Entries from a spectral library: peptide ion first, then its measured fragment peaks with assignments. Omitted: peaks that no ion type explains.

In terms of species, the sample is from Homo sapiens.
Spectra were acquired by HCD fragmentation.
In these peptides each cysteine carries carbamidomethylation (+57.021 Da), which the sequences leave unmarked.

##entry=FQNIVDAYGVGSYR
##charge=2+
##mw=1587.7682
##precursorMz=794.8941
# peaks
- 120.0814:71.7 [F immonium]
- 136.0764:3.5 [Y immonium]
- 175.1196:10.6 [y(1)]
- 200.1399:17.0 [internal NI-CO]
- 228.1356:9.6 [internal NI]
- 243.1098:2.2 [internal QN]
- 259.1091:26.3 [b(2)-NH3]
- 276.1350:94.6 [b(2)]
- 327.2037:10.1 [internal NIV]
- 338.1840:4.9 [y(2)]
- 356.1960:2.8 [internal QNI]
- 373.1525:4.9 [b(3)-NH3]
- 390.1782:65.4 [b(3)]
- 425.2156:8.7 [y(3)]
- 475.2698:32.9 [a(4)]
- 482.2375:49.6 [y(4)]
- 486.2397:2.7 [b(4)-NH3]
- 503.2618:39.4 [b(4)]
- 574.3348:3.6 [a(5)]
- 581.3019:4.6 [y(5)]
- 585.3024:10.1 [b(5)-NH3]
- 602.3344:15.7 [b(5)]
- 638.3281:50.8 [y(6)]
- 700.3358:3.3 [b(6)-NH3]
- 771.3668:2.8 [b(7)-NH3]
- 788.4010:4.2 [b(7)]
- 801.3930:42.3 [y(7)]
- 872.4305:44.7 [y(8)]
- 987.4554:89.5 [y(9)]
- 1068.5178:3.6 [y(10)-H2O]
- 1086.5242:100.0 [y(10)]
- 1199.6073:14.7 [y(11)]
- 1313.6498:47.4 [y(12)]
How sure: 99%